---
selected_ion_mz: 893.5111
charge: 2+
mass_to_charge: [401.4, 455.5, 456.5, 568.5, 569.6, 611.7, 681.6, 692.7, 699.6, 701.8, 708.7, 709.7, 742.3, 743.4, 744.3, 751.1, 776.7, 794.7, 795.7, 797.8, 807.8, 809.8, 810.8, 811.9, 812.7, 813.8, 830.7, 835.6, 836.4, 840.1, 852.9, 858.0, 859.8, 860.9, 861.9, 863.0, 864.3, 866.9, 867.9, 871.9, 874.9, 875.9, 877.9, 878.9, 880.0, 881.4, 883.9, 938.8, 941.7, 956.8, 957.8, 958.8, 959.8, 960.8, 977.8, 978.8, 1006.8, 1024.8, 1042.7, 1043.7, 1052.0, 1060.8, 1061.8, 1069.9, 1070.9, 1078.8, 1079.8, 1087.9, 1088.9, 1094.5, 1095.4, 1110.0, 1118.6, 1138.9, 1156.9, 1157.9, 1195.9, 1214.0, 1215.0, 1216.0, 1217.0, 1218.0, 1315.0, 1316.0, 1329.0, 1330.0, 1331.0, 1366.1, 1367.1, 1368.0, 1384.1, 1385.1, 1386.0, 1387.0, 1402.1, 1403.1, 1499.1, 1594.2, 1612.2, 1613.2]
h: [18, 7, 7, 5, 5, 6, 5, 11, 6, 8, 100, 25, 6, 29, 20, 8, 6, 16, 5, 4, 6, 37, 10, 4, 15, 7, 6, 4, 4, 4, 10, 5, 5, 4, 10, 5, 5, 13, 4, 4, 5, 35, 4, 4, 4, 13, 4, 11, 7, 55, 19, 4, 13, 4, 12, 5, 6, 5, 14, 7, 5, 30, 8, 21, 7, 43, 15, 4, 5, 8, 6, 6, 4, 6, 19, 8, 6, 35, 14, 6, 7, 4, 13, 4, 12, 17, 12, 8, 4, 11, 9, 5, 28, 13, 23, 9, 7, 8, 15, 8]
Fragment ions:
m/z 401.4: y3
m/z 611.7: y5
m/z 692.7: y13-H2O 2+
m/z 699.6: b8-H2O
m/z 701.8: y13 2+
m/z 708.7: y6
m/z 709.7: y6 M+1
m/z 751.1: y14 2+
m/z 807.8: y15 2+
m/z 809.8: y7
m/z 810.8: y7 M+1
m/z 812.7: b9-H2O
m/z 813.8: b9-H2O M+1
m/z 830.7: b9
m/z 938.8: y8-H2O
m/z 956.8: y8
m/z 957.8: y8 M+1
m/z 959.8: b10-H2O
m/z 960.8: b10-H2O M+1
m/z 977.8: b10
m/z 978.8: b10 M+1
m/z 1052.0: y9-H2O
m/z 1060.8: b11-H2O
m/z 1061.8: b11-H2O M+1
m/z 1069.9: y9
m/z 1070.9: y9 M+1
m/z 1078.8: b11
m/z 1079.8: b11 M+1
m/z 1138.9: y10-H2O
m/z 1156.9: y10
m/z 1157.9: y10 M+1
m/z 1195.9: y11-H2O
m/z 1214.0: y11
m/z 1215.0: y11 M+1
m/z 1315.0: y12
m/z 1316.0: y12 M+1
m/z 1368.0: b14-H2O
m/z 1384.1: y13-H2O
m/z 1386.0: b14
m/z 1387.0: b14 M+1
m/z 1402.1: y13
m/z 1403.1: y13 M+1
m/z 1499.1: b15
m/z 1594.2: b16-H2O
m/z 1612.2: b16
m/z 1613.2: b16 M+1
Best candidate: ATIVSTGSIM(ox)TPPLLIR
Probability correct: 0.99
Mods: oxidation on M10; Chemical formula: C79H140N20O24S; Monoisotopic mass: 1785.0070 Da; Precursor error: +0.4 ppm; Matched intensity: 64%; Backbone bonds with an ion: 14 of 16; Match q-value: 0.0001; Neutral mass: 1785.008 Da; Order not shown by the fragments: A1-T2, P13-L14

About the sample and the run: Material from Selaginella moellendorffii was analysed. Sample details: run type: fraction series; material: green tissue; extract: native protein extract, size exclusion chromatography; fraction: SEC fraction 26. Proteins were subjected to digestion with trypsin. The instrument used was Orbitrap Fusion Lumos. Fragment m/z values are accurate only to about 0.5.